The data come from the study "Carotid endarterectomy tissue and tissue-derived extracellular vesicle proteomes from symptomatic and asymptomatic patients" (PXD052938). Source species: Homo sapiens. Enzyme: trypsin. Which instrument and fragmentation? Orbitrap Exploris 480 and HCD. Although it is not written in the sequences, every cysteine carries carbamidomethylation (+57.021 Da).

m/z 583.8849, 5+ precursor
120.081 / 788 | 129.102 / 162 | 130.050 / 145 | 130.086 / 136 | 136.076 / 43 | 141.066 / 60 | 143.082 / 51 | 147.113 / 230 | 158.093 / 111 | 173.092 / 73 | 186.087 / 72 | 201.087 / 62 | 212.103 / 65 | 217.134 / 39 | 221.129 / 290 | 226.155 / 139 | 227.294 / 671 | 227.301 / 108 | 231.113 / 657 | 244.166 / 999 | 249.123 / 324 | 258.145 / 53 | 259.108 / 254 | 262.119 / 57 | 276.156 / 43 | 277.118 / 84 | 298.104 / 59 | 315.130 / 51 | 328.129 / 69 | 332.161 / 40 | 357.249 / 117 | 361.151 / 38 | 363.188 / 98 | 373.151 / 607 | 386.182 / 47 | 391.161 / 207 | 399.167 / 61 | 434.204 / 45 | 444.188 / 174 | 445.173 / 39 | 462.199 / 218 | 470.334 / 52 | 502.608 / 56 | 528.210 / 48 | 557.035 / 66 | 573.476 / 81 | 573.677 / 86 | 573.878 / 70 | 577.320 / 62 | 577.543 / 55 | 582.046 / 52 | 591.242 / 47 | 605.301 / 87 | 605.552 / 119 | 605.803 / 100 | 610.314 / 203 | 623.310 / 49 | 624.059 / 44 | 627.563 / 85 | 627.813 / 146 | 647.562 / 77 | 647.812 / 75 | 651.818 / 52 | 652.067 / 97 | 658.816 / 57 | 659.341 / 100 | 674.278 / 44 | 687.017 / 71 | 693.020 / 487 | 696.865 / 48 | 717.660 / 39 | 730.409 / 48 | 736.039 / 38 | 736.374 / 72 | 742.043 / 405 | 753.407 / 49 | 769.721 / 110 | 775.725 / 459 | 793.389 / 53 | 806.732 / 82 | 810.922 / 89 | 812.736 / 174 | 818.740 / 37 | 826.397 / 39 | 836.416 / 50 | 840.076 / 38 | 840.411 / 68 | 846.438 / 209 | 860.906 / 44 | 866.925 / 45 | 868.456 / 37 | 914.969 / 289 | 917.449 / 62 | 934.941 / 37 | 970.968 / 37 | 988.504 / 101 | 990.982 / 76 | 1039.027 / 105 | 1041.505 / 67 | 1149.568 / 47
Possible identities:
  EFNAETFTFHADICTLSEKERQ(+0.98)IK | fairly confident, 85%
Chemical formula: C128H195N33O43S
Calculated mass: 2914.3807 Da
Mass error: +2.5 ppm
Intensity explained: 49%
Cleavages seen: 13 of 23
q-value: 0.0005
From protein: Albumin (ALB, P02768)
Location: 525-548
Protein's organism: Homo sapiens
Order taken from the database: E1-F2, C14-I23
Ion assignments: 147.113 [y1+]; 696.865 [y11++]; 753.407 [y12++]; 502.608 [y12+++]; 810.922 [y13++]; 846.438 [y14++]; 914.969 [y15++]; 610.314 [y15+++]; 988.504 [y16++]; 659.341 [y16+++]; 1039.027 [y17++]; 693.020 [y17+++]; 742.043 [y18+++]; 775.725 [y19+++]; 818.740 [y20+++]; 277.118 [b2+]; 391.161 [b3+]; 462.199 [b4+]; 591.242 [b5+]; 129.102 [y1-H2O+]; 130.086 [y1-NH3+]; 259.108 [b2-H2O+]; 373.151 [b3-H2O+]; 444.188 [b4-H2O+]; 445.173 [b4-NH3+]; 674.278 [b6-H2O+]; 249.123 [a2+]; 434.204 [a4+]; 158.093 [int(NA-CO)]; 173.092 [int(AE-CO)]; 186.087 [int(NA)]; 201.087 [int(AE)]; 258.145 [int(EK)]; 262.119 [int(FN)]; 315.130 [int(NAE)]; 386.182 [int(TFH)]; 120.081 [imm(F)]